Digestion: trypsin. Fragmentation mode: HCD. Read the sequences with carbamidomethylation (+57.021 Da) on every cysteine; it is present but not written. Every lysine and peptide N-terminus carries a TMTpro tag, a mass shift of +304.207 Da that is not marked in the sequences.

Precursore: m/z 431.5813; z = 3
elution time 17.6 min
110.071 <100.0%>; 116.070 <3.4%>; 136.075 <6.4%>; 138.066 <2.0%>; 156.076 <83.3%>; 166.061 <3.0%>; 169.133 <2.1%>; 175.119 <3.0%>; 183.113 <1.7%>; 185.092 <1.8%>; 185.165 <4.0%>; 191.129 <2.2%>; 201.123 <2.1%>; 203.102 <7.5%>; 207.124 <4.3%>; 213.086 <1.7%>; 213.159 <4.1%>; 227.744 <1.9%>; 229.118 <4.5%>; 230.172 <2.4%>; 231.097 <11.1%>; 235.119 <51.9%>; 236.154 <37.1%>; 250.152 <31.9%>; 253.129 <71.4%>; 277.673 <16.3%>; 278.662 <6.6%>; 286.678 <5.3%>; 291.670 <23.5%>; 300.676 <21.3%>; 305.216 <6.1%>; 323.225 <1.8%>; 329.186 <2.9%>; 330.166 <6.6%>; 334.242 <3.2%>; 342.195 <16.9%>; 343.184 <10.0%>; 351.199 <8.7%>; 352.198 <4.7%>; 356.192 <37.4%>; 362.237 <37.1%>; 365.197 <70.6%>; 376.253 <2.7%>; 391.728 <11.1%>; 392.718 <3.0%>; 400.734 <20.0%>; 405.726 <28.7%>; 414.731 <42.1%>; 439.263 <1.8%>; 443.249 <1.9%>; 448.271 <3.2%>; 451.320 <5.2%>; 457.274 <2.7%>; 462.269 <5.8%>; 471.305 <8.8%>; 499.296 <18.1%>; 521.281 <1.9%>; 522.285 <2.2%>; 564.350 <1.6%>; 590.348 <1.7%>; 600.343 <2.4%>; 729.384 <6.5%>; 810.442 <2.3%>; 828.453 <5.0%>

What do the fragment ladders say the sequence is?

Precursor record: m/z 431.5813 | charge 3+ | neutral mass 1291.722 Da.

From a start of water plus a proton (19.018), the y ions read from the C-terminal end:
y1 156.076: +137.058 = H
y2 253.129: +97.053 = P
y3 352.198: +99.069 = V
y5 564.350: +212.152 = a gap that could be L/I + V
Final y -> MH+: 728.38 = an unread stretch

Start at 1.007 (a proton) and follow the b series from the N-terminus:
b1 362.237: +361.230 = G with the terminal +304.21
b2 499.296: +137.059 = H
b3 600.343: +101.047 = T
b4 729.384: +129.041 = E
b5 828.453: +99.069 = V

Joining the ladders at b 828.453 and y 352.198: 113.09 = L/I

The matched peptide reads GHTEVIVPH and has a calculated mass of 1291.721 Da. Telling L from I takes more than these masses.

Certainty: confident
Peak labels: 110.071 H immonium, 156.076 y1, 253.129 y2, 365.197 b4²⁺, 235.119 y2-H2O, 414.731 b5²⁺, 356.192 b4-H2O²⁺, 362.237 b1, 250.152 b2²⁺, 405.726 b5-H2O²⁺, 291.670 b3-H2O²⁺, 300.676 b3²⁺, 499.296 b2, 231.097 int(TE), 471.305 a2, 203.102 int(TE-CO), 330.166 int(TEV), 729.384 b4, 305.216 intact tag, 462.269 b6-H2O²⁺, 828.453 b5, 352.198 y3, 229.118 int(EV), 213.159 int(VI), 185.165 int(VI-CO), 334.242 a1, 600.343 b3, 810.442 b5-H2O, 201.123 int(EV-CO), 138.066 y1-H2O, 443.249 int(TEVI), 213.086 int(TE-H2O), 564.350 y5